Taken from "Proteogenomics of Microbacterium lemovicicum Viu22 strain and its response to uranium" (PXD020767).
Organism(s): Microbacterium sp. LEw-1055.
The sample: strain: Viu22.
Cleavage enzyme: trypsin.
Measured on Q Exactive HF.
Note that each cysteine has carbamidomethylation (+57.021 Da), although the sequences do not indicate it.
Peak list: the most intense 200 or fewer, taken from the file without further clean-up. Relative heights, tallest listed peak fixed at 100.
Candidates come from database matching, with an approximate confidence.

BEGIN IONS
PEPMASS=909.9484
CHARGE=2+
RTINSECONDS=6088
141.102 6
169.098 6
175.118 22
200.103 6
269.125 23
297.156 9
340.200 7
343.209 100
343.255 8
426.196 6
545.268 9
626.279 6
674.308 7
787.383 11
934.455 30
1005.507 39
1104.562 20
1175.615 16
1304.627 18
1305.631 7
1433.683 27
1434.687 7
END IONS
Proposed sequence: AGASVEEAVAFLESDPAR - 99%
Modified residues: none
Elemental formula: C78H123N21O29
Calculated monoisotopic mass: 1817.8796 Da
Precursor mass error: +1.5 ppm
Intensity explained: 92%
Backbone bonds with an ion: 12 of 17
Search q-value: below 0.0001
Precursor neutral mass: 1817.882 Da
What each peak is:
175.118  y1
343.209  y3
545.268  y5
674.308  y6
787.383  y7
934.455  y8
1005.507  y9
1104.562  y10
1175.615  y11
1304.627  y12
1433.683  y13
200.103  b3
269.125  b4-H2O
626.279  b7-H2O
141.102  int. PA-CO
169.098  int. PA
1305.631  y12 M+1
1434.687  y13 M+1